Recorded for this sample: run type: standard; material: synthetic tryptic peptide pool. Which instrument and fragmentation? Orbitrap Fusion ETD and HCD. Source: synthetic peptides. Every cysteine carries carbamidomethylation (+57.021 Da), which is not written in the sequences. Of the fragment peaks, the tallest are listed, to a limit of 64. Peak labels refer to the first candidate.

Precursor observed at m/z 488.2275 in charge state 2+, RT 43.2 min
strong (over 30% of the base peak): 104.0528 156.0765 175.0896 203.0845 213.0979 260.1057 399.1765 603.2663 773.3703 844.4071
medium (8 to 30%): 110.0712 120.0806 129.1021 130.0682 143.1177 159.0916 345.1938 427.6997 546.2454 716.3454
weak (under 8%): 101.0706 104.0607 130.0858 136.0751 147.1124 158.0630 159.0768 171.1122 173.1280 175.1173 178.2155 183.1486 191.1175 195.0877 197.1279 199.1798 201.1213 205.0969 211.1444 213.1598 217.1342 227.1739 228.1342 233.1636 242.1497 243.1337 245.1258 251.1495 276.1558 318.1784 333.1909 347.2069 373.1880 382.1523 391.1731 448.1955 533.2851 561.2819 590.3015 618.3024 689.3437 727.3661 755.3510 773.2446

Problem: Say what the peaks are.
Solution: Imm-M = 104.0528; Imm-H = 110.0712; Imm-F = 120.0806; GL-28 internal = 143.1177; y1 = 156.0765; Imm-W = 159.0916; GL internal = 171.1122; a2 = 175.0896; y2-18 = 195.0877; b2 = 203.0845; GF internal = 205.0969; y2 = 213.0979; GLG internal = 228.1342; AGL internal = 242.1497; b3 = 260.1057; LGF internal = 318.1784; a4 = 345.1938; b4 = 373.1880; GFW internal = 391.1731; y3 = 399.1765; GFWG internal = 448.1955; y4 = 546.2454; y5 = 603.2663; y6 = 716.3454; y7 = 773.3703; y8 = 844.4071

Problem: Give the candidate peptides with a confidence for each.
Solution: MAGLGFWGH [99%]